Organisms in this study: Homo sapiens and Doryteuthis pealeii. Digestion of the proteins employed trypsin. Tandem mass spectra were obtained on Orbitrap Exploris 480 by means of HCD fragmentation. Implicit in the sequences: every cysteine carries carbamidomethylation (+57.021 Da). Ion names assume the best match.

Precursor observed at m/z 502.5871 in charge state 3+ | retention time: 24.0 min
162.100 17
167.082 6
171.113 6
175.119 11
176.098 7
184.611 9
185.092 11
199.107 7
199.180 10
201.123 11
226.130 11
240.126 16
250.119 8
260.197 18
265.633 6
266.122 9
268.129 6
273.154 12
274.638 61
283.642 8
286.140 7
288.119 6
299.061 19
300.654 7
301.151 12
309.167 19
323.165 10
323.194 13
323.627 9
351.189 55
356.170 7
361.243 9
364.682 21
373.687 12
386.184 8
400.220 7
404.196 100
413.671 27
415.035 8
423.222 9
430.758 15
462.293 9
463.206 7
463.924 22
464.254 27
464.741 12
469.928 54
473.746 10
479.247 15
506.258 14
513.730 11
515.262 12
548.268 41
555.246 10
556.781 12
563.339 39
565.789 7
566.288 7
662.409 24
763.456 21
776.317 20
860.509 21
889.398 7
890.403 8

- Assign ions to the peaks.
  {"260.197": "y2 +LK", "361.243": "y3 +T", "462.293": "y4 +T", "563.339": "y5 +T", "662.409": "y6 +V", "763.456": "y7 +T", "860.509": "y8 +P", "430.758": "y8^2", "351.189": "b3 +RGH", "176.098": "b3^2", "479.247": "b4 +Q", "240.126": "b4^2", "323.627": "b5^2 +S[Phospho]", "548.268": "b5-H3PO4", "274.638": "b5-H3PO4^2", "323.165": "b6-H3PO4^2", "373.687": "b7-H3PO4^2", "413.671": "b7-H2O^2", "423.222": "b8-H3PO4^2", "463.206": "b8-H2O^2", "473.746": "b9-H3PO4^2", "513.730": "b9-H2O^2", "323.194": "a3", "469.928": "precursor-H3PO4^3", "171.113": "int(PT-CO)", "199.107": "int(PT)", "201.123": "int(TV)", "266.122": "int(HQ)"}

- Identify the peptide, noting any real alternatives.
  RGHQS[Phospho]PTVTTTLK
Estimated probability: 0.99
Next best: none

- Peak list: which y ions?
  y2, y3, y4, y5, y6, y7 and y8.

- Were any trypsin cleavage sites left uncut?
  n = 1; after R1.

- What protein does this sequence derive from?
  Isoform 2 of Kinesin light chain (P46825-2, Doryteuthis pealeii), residues 456 to 468 (not unique: other genes encoding it, 1).